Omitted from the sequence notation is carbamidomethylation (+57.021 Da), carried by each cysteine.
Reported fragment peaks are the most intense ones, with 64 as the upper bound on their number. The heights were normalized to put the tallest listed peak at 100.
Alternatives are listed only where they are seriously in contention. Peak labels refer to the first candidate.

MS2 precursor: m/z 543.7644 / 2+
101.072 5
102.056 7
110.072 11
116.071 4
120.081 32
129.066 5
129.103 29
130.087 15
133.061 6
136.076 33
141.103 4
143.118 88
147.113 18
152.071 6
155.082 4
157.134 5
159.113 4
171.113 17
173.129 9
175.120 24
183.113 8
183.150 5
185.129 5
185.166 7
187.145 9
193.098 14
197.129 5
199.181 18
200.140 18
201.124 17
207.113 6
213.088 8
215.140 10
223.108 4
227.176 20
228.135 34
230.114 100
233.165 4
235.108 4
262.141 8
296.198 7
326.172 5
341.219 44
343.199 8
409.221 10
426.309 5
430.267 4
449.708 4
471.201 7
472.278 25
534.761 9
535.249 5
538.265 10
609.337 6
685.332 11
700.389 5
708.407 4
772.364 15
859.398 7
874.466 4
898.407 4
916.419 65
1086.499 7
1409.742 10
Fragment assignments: 102.056 [immonium E] | 120.081 [immonium F] | 143.118 [a2] | 171.113 [b2] | 175.120 [y1] | 200.140 [a3] | 228.135 [b3] | 409.221 [y3] | 449.708 [y8-H2O++] | 534.761 [parent-H2O++] | 535.249 [parent-NH3++] | 538.265 [y4] | 685.332 [y5] | 772.364 [y6] | 859.398 [y7] | 898.407 [y8-H2O] | 916.419 [y8]
Best match: GIGSSFESFR 99%
Calculated monoisotopic mass: 1085.5142 Da; Error: +0.1 ppm; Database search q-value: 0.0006; Source protein: PHD and RING finger domain-containing protein 1 (Phrf1, A6H619); Protein positions: 769-778; Protein's organism: Mus musculus; Observed mass: 1085.514 Da

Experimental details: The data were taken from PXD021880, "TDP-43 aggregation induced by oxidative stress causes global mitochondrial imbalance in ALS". The biological source of the sample is Mus musculus. Protease used: trypsin. The spectra were recorded on Q Exactive HF. The peak lists were processed by MaxQuant, which moves fragments of known charge to their 1+ m/z.